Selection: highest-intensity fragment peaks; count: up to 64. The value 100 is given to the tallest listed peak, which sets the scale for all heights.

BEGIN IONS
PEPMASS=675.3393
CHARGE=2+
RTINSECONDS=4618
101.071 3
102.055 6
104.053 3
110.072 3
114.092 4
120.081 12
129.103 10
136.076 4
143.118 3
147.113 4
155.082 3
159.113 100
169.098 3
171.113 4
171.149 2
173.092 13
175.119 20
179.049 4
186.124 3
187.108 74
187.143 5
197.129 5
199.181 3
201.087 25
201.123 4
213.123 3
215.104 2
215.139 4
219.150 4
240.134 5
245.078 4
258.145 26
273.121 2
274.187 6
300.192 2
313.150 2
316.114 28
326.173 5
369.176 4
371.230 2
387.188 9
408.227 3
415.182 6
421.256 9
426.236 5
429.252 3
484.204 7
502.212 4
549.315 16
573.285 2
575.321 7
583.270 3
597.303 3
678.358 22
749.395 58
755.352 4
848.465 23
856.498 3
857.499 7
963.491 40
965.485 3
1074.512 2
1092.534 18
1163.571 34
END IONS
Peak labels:
| m/z | ion |
|---|---|
| 175.119 | y_1 +R |
| 274.187 | y_2 +V |
| 421.256 | y_3 +F |
| 549.315 | y_4 +Q |
| 678.358 | y_5 +E |
| 749.395 | y_6 +A |
| 848.465 | y_7 +V |
| 963.491 | y_8 +D |
| 1092.534 | y_9 +E |
| 1163.571 | y_10 +A |
| 187.108 | b_2 +SV |
| 258.145 | b_3 +A |
| 387.188 | b_4 +E |
| 502.212 | b_5 +D |
| 573.285 | y_10-H2O^2+ |
| 169.098 | b_2-H2O |
| 240.134 | b_3-H2O |
| 369.176 | b_4-H2O |
| 484.204 | b_5-H2O |
| 583.270 | b_6-H2O |
| 159.113 | a_2 |
| 143.118 | int VA-CO |
| 171.113 | int VA |
| 173.092 | int AE-CO |
| 201.087 | int AE |
| 215.104 | int DV |
| 245.078 | int ED |
| 316.114 | int AED |
| 415.182 | int VAED |
| 101.071 | Q immonium |
| 102.055 | E immonium |
| 120.081 | F immonium |
First choice: SVAEDVAEQFVR
Confidence in the match: very strong
Mods: none | Calculated monoisotopic mass: 1348.6623 Da | Precursor error: +1.3 ppm | Matched intensity: 83% | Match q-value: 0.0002 | Measured neutral mass: 1348.664 Da | Order not fixed by the main ion series: S1-V2

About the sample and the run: Species sampled: Marchantia polymorpha. Cleavage enzyme: trypsin. The mass spectrometer used was Q Exactive, with HCD as the fragmentation method.